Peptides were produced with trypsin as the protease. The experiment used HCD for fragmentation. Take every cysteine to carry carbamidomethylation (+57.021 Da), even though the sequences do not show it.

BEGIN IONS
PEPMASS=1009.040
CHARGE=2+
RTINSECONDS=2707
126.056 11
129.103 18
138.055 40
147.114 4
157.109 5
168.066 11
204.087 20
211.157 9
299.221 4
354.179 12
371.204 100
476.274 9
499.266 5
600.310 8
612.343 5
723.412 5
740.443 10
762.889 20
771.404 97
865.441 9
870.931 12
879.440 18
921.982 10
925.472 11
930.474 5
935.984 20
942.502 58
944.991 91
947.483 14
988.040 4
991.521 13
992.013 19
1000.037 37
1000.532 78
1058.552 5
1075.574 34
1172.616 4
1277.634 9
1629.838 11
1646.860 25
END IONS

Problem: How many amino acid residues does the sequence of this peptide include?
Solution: Number of residues: 17.

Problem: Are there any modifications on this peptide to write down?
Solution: Negative.

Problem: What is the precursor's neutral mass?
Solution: 2016.065 Da, the result of (m/z minus 1.00728) times 2.

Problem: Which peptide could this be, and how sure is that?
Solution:
#1 RVDQLKSDQSRLDSELK: 0.99

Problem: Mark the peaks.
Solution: 129.10 y1-H2O; 147.11 y1; 354.18 b3-NH3; 371.20 b3; 476.27 y4; 499.27 b4; 612.34 b5; 723.41 b6-NH3; 740.44 b6; 762.89 b13-NH3 2+; 771.40 b13 2+; 870.93 b15-NH3 2+; 879.44 b15 2+; 921.98 y16-H2O 2+; 925.47 b8-NH3; 935.98 b16 2+; 942.50 b8; 1000.04 p-H2O 2+; 1000.53 p-NH3 2+; 1058.55 y9-NH3; 1075.57 y9; 1277.63 y11; 1629.84 y14-NH3; 1646.86 y14

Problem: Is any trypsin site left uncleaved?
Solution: No cut occurred after R1, K6 and R11, so the count is 3.